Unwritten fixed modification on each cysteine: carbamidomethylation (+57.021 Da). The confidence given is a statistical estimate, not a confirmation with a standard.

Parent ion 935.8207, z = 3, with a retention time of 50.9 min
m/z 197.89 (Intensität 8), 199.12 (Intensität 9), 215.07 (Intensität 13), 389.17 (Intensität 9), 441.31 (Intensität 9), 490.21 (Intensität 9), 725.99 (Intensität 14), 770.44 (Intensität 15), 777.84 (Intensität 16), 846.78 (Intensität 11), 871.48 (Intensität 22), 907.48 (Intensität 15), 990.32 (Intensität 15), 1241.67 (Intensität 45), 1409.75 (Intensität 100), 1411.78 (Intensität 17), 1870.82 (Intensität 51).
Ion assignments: y15 at 1409.75, y13 at 1241.67, y9 at 871.48, y8 at 770.44, b5 at 490.21, b4 at 389.17
Top candidate: TTDATPAPAPVTTTAPAPTTATPVAASTPK 0.60; alternatively something unlisted 0.40
Neutral mass: 2804.440 Da

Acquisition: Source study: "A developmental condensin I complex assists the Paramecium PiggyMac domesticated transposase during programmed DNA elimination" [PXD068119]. The analysed material came from Paramecium tetraurelia. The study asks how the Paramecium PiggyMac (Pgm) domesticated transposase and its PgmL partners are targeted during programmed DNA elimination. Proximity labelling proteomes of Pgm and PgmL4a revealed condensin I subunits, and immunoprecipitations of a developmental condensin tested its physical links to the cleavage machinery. Proximity-labelled proteins separated in gel; plugs destained, reduced (DTT), alkylated (IAA), trypsin digested, ZipTip desalted; nano-LC C18 98-min gradient on Q Exactive Plus, positive mode, Top20 HCD DDA. enzyme=trypsin.